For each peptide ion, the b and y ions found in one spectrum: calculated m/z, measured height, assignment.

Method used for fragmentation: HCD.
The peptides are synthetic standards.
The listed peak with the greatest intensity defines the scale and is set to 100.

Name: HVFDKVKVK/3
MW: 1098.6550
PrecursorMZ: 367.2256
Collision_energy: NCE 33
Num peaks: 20
147.113 36 y1+
237.135 100 b2+
237.176 4 y4++
246.181 41 y2+
301.223 3 y5++
358.737 2 y6++
363.700 5 b6++
374.276 36 y3+
384.203 18 b3+
427.748 4 b7++
432.271 6 y7++
473.345 29 y4+
477.282 2 b8++
481.805 1 y8++
499.230 32 b4+
601.440 6 y5+
627.325 9 b5+
716.466 8 y6+
726.393 3 b6+
863.535 3 y7+

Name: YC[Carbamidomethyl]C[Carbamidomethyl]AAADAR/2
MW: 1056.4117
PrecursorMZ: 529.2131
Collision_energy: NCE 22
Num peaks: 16
175.119 1 y1+
246.156 26 y2+
324.101 53 b2+
361.183 6 y3+
367.666 4 y7++
432.220 11 y4+
447.681 33 y8++
484.132 13 b3+
503.257 21 y5+
555.169 7 b4+
574.294 28 y6+
626.206 5 b5+
697.243 3 b6+
734.325 100 y7+
812.270 9 b7+
894.356 6 y8+

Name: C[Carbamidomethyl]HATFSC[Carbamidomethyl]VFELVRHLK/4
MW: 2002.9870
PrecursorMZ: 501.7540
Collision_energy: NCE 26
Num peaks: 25
147.113 7 y1+
260.197 4 y2+
298.097 7 b2+
347.878 4 y8+++
352.645 9 b6++
369.134 4 b3+
380.901 1 y9+++
383.258 4 y6++
432.660 1 b7++
434.245 9 y10+++
447.780 11 y7++
463.255 7 y11+++
470.182 19 b4+
521.314 100 y8++
553.357 2 y4+
570.848 87 y9++
617.250 22 b5+
650.863 56 y10++
694.379 36 y11++
704.282 9 b6+
765.509 4 y6+
864.313 9 b7+
894.552 5 y7+
963.381 1 b8+
1041.620 2 y8+

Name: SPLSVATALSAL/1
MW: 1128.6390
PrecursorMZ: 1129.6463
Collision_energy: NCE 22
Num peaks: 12
385.208 1 b4+
484.277 5 b5+
555.314 19 b6+
575.340 5 y6+
646.377 8 y7+
656.361 17 b7+
727.398 54 b8+
745.445 2 y8+
832.477 3 y9+
840.483 100 b9+
927.515 54 b10+
998.552 44 b11+

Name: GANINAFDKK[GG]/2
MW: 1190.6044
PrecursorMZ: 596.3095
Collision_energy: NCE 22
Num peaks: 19
129.066 3 b2+
243.109 29 b3+
261.156 9 y1+
356.193 24 b4+
389.251 12 y2+
470.236 8 b5+
475.259 3 y7++
504.278 12 y3+
532.280 21 y8++
541.273 13 b6+
567.799 15 y9++
651.346 39 y4+
688.341 5 b7+
722.383 33 y5+
803.368 4 b8+
836.426 100 y6+
931.463 4 b9+
949.510 23 y7+
1063.553 3 y8+

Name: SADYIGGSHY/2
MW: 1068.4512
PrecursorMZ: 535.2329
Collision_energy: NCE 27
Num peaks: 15
159.076 36 b2+
182.081 2 y1+
274.103 69 b3+
317.153 1 y6++
319.140 17 y2+
398.685 1 y7++
406.172 5 y3+
437.167 25 b4+
463.194 10 y4+
520.215 100 y5+
550.251 4 b5+
633.299 50 y6+
796.362 19 y7+
911.389 33 y8+
982.427 1 y9+

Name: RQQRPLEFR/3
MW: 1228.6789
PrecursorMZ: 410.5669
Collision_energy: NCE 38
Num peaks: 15
175.119 86 y1+
226.119 15 y3++
285.167 61 b2+
322.187 63 y2+
331.187 12 y5++
390.235 12 b6++
409.238 5 y6++
413.226 45 b3+
451.230 46 y3+
454.757 29 b7++
473.267 11 y7++
528.291 14 b8++
537.296 35 y8++
564.314 47 y4+
661.367 100 y5+

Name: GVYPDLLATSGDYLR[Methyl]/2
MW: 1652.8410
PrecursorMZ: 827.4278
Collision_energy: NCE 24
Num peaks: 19
157.097 1 b2+
189.135 2 y1+
320.160 8 b3+
465.282 2 y3+
637.330 10 y5+
645.324 10 b6+
667.851 100 y12++
724.362 14 y6+
749.383 53 y13++
758.408 15 b7+
825.410 27 y7+
829.445 8 b8+
896.447 43 y8+
930.493 5 b9+
1009.531 25 y9+
1017.525 2 b10+
1122.615 5 y10+
1237.642 4 y11+
1334.695 27 y12+

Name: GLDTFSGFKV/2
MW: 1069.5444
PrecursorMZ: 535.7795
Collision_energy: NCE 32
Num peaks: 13
118.086 4 y1+
171.113 47 b2+
246.181 37 y2+
286.140 21 b3+
387.187 8 b4+
393.250 6 y3+
450.271 14 y4+
534.256 1 b5+
537.303 41 y5+
684.372 32 y6+
785.419 38 y7+
825.378 2 b8+
900.446 100 y8+

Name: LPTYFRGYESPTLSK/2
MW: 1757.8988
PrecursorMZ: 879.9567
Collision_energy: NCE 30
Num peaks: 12
147.113 43 y1+
234.145 100 y2+
347.229 43 y3+
545.329 43 y5+
632.361 43 y6+
706.846 29 b12++
823.415 86 y14++
981.489 14 y9+
1127.552 43 b9+
1214.584 57 b10+
1412.684 43 b12+
1525.769 29 b13+

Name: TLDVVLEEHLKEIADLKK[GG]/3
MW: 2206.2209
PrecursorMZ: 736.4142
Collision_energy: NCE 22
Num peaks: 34
215.139 24 b2+
261.156 6 y1+
330.166 25 b3+
389.251 2 y2+
401.245 8 y6++
429.234 17 b4+
502.335 10 y3+
528.303 12 b5+
529.814 5 y8++
617.362 9 y4+
639.359 5 b11++
641.387 4 b6+
654.885 4 y10++
688.399 19 y5+
703.880 13 b12++
719.407 8 y11++
760.422 15 b13++
770.429 1 b7+
783.928 23 y12++
795.940 5 b14++
801.483 6 y6+
840.470 57 y13++
853.454 9 b15++
890.004 65 y14++
909.996 2 b16++
930.525 8 y7+
939.538 21 y15++
974.044 5 b17++
997.052 100 y16++
1036.531 1 b9+
1053.594 2 y17++
1058.620 1 y8+
1149.615 2 b10+
1277.710 1 b11+

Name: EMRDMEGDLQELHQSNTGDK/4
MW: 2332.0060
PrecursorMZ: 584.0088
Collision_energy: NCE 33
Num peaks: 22
147.113 44 y1+
262.140 24 y2+
319.161 39 y3+
420.209 30 y4+
443.704 56 y8++
500.246 39 y9++
532.218 48 b4+
534.252 22 y5+
564.768 46 y10++
628.797 54 y11++
663.259 44 b5+
685.339 67 y12++
691.648 11 y18+++
742.852 26 y13++
749.342 74 y7+
771.363 100 y14++
792.302 13 b6+
849.323 11 b7+
886.401 98 y8+
964.350 67 b8+
999.485 43 y9+
1128.528 26 y10+